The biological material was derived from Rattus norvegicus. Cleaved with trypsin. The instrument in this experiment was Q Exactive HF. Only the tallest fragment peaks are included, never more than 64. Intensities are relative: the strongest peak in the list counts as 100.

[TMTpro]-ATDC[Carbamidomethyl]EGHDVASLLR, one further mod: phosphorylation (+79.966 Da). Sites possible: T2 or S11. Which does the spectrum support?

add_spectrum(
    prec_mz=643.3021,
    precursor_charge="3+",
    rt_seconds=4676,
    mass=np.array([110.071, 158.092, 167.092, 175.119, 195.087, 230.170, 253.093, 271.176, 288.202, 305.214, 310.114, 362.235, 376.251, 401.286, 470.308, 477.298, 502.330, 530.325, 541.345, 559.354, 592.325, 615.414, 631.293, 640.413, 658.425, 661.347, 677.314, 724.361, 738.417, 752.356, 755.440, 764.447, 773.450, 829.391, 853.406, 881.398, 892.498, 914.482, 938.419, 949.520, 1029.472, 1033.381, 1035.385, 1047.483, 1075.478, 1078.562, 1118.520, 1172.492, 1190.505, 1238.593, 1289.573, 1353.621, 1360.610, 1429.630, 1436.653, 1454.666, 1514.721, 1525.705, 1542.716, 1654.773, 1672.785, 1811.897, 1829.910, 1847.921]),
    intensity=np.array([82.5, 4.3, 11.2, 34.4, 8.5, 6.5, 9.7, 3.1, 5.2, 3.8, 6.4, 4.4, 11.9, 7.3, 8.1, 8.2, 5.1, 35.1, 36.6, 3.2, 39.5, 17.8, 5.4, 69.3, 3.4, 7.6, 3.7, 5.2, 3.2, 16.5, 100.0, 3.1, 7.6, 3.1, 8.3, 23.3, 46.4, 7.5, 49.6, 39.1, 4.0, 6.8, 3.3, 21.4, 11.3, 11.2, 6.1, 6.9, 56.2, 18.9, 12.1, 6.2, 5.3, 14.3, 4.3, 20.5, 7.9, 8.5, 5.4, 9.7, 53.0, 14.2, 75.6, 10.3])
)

b3 at 592.325, b6 at 938.419 and b8 at 1190.505 will fit S11 but will not fit T2. The answer is S11, corresponding to [TMTpro]-ATDC[Carbamidomethyl]EGHDVAS[Phospho]LLR.

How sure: secure, 99%
Assigned peaks:
175.119: y1
288.202: y2
401.286: y3
376.251: b1
477.298: b2
592.325: b3
752.356: b4
881.398: b5
938.419: b6
1075.478: b7
1190.505: b8
1289.573: b9
1360.610: b10
158.092: y1-NH3
271.176: y2-NH3
470.308: y4-H3PO4
541.345: y5-H3PO4
640.413: y6-H3PO4
755.440: y7-H3PO4
892.498: y8-H3PO4
949.520: y9-H3PO4
1078.562: y10-H3PO4
1238.593: y11-H3PO4
1353.621: y12-H3PO4
677.314: y12-H3PO4++
1454.666: y13-H3PO4
1172.492: b8-H2O
1429.630: b11-H3PO4
1542.716: b12-H3PO4
724.361: a4
853.406: a5
1047.483: a7
167.092: int. GH-CO
195.087: int. GH
253.093: int. HD
310.114: int. GHD
110.071: imm. H
305.214: cleaved tag